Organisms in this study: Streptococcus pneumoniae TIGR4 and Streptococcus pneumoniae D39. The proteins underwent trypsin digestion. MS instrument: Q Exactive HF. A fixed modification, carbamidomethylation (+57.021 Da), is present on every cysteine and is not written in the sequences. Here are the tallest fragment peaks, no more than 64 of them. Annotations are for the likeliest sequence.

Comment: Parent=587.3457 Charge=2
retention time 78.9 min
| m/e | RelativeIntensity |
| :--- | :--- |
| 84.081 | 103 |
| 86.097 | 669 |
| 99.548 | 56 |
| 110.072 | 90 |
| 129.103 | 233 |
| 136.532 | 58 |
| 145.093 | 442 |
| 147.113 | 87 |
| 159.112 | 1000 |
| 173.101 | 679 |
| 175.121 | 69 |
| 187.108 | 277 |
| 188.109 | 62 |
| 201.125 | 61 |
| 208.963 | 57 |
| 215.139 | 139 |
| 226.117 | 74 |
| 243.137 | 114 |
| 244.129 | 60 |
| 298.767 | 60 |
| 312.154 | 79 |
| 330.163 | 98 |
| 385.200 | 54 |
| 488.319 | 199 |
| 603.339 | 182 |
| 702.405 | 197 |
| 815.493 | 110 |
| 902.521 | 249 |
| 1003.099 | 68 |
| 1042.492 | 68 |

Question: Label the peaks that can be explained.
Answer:
y1: 175.121
y4: 488.319
y5: 603.339
y6: 702.405
y7: 815.493
y8: 902.521
a2: 145.093
imm. L/I: 86.097

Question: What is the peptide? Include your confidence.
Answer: TAVSLVDILSR
ID confidence: 99%

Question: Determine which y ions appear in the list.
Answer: y1, y4, y5, y6, y7 and y8.

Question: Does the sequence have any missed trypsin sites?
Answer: None were missed.

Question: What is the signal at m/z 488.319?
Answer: Peak m/z 488.319 -> y4: the last 4 residues (ILSR), charge 1+.

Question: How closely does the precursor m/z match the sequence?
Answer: With a calculated m/z of 587.3455, the error comes to +0.3 ppm.